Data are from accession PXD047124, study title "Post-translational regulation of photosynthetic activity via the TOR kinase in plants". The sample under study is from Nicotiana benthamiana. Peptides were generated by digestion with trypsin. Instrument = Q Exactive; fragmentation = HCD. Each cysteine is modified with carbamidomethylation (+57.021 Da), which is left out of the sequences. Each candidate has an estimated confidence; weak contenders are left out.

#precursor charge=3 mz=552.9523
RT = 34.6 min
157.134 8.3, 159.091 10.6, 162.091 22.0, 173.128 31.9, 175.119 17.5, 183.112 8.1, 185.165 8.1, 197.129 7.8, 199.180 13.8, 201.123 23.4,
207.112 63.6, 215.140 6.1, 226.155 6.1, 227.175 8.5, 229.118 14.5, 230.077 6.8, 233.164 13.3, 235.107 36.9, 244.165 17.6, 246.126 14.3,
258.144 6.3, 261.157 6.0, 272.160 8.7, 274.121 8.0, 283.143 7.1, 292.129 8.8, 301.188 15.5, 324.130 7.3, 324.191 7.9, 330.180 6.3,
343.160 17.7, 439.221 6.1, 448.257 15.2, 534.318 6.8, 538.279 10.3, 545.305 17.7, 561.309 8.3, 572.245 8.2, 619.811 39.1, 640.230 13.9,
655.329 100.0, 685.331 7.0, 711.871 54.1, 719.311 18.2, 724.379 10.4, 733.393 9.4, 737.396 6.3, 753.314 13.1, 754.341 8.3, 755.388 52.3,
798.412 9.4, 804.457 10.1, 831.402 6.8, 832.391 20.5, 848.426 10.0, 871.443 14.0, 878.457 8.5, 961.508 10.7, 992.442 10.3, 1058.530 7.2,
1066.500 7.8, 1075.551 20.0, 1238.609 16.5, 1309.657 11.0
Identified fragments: int(SI-CO) 173.128, int(SI-H2O) 183.112, int(SI) 201.123, a2 207.112, y2-H2O 226.155, int(LD) 229.118, b2 235.107, y2 244.165, int(SIA) 272.160, y3 301.188, b3-H2O 330.180, int(NLD) 343.160, y4 448.257, y9(2+) 538.279, y10(2+) 619.811, y11(2+) 655.329, y12(2+) 711.871, y6 733.393, y13(2+) 755.388, y7-NH3 831.402, y7 848.426, y8 961.508, y9-NH3 1058.530, y9 1075.551, y10 1238.609, y11 1309.657
Best candidate: FSIAYNLDREFGPK
Posterior probability: 0.99
Modified residues: none; Formula: C77H113N19O22; Theoretical neutral mass: 1655.8308 Da; Error: +2.6 ppm; Cleavages seen: 11 of 13; Measured neutral mass: 1655.835 Da